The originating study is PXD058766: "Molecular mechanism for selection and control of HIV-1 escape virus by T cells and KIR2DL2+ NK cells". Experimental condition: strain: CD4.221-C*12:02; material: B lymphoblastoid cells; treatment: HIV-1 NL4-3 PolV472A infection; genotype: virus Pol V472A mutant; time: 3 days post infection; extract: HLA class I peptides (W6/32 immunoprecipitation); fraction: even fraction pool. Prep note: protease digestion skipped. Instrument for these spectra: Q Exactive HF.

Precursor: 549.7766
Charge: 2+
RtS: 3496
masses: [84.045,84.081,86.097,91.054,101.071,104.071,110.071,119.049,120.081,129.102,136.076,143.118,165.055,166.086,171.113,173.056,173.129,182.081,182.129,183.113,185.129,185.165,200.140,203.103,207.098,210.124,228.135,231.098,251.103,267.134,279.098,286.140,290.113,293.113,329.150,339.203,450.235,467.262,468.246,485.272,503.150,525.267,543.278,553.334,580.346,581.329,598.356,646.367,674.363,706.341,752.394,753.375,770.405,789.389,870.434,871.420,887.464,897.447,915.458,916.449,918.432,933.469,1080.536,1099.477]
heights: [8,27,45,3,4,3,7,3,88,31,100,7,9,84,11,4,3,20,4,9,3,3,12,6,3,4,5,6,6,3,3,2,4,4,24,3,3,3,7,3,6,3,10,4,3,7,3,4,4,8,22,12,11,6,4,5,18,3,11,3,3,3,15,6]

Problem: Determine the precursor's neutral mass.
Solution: By the relation M = (m/z − 1.00728) × 2, M is 1097.539 Da.

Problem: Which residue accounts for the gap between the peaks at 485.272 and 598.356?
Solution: That is a gap of 113.084, so it matches leucine or isoleucine (L/I) (residue mass 113.084).

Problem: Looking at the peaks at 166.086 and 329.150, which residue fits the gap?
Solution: The gap is 163.064, which matches tyrosine (Y), residue mass 163.063.

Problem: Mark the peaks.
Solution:
mz,ion
136.076,imm Y
120.081,imm F
166.086,y1+
86.097,imm L/I
84.081,imm K-NH3
329.150,y2+
752.394,b7-H2O+
753.375,b7-NH3+
200.140,a2+
770.405,b7+
915.458,b8-H2O+
171.113,int IG
84.045,imm E-H2O
581.329,b5-NH3+
143.118,int IG-CO
468.246,b4-NH3+
251.103,int DY-CO
228.135,b2+
871.420,y7+
101.071,a1+
210.124,b2-H2O+
173.056,int GD
933.469,b8+
580.346,b5-H2O+
339.203,b3-NH3+
467.262,b4-H2O+
916.449,b8-NH3+
598.356,b5+
279.098,int DY
485.272,b4+
286.140,int IGD

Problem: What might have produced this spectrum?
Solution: QVKEIGDYF
Confidence: 99%

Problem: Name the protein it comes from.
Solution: tRNA (32-2'-O)-methyltransferase regulator THADA (THADA, Q6YHU6, Homo sapiens), residues 1088 to 1096.

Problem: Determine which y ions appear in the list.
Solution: y1, y2 and y7.

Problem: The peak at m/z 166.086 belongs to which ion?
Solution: m/z 166.086 = y1+; the last residue (F), charge 1+.